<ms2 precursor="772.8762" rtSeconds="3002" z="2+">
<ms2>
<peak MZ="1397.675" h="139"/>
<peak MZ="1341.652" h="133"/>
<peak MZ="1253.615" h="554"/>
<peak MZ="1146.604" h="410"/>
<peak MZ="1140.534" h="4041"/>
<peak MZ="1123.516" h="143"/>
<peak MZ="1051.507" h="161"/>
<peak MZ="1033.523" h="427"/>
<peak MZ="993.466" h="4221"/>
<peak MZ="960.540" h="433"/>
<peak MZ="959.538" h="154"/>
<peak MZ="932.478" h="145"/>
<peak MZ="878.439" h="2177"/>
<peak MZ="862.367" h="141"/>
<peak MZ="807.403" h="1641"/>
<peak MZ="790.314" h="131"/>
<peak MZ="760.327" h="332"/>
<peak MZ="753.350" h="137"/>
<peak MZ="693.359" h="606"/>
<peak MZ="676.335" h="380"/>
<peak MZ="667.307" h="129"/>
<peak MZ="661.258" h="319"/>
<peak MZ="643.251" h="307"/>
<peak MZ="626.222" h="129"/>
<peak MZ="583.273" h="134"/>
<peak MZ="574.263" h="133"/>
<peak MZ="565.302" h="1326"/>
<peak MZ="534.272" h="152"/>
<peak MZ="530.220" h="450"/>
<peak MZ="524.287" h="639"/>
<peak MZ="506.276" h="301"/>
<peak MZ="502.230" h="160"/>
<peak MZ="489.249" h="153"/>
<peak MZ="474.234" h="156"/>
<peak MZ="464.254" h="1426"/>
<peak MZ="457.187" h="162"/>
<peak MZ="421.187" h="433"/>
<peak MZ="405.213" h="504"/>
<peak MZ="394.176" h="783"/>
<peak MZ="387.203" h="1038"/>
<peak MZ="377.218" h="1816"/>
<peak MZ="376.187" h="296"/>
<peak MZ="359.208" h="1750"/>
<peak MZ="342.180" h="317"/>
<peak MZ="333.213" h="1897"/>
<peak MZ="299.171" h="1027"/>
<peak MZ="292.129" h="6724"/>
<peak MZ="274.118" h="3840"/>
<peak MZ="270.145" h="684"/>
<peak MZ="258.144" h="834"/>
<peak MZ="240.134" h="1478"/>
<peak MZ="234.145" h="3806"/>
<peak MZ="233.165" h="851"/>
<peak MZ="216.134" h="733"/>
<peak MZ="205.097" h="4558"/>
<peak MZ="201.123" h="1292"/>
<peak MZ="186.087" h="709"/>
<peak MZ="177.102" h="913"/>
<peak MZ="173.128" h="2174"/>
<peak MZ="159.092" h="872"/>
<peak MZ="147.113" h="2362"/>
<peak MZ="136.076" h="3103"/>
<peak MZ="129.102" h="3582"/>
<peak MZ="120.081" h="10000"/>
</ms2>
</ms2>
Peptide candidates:
#1 FGSLFDANQTMVSK (firm, 99%)
Modifications: none; Theoretical neutral mass: 1543.7341 Da; Precursor error: +2.4 ppm; Bond coverage: 13 of 13; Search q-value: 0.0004
Fragment ions: 120.081 -> immonium F, 129.102 -> y(1)-H2O, 147.113 -> y(1), 173.128 -> int(SL-CO), 177.102 -> a(2), 186.087 -> int(AN), 201.123 -> int(SL), 205.097 -> b(2), 216.134 -> y(2)-H2O, 234.145 -> y(2), 240.134 -> int(GSL-H2O), 258.144 -> int(GSL), 274.118 -> b(3)-H2O, 292.129 -> b(3), 333.213 -> y(3), 376.187 -> int(LFD), 377.218 -> a(4), 387.203 -> b(4)-H2O, 405.213 -> b(4), 464.254 -> y(4), 534.272 -> b(5)-H2O, 565.302 -> y(5), 667.307 -> b(6), 676.335 -> y(6)-NH3, 693.359 -> y(6), 807.403 -> y(7), 878.439 -> y(8), 993.466 -> y(9), 1123.516 -> y(10)-NH3, 1140.534 -> y(10), 1253.615 -> y(11), 1397.675 -> y(13)

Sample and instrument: Proteolysis: trypsin. Measurements were performed with Q Exactive HF as the instrument.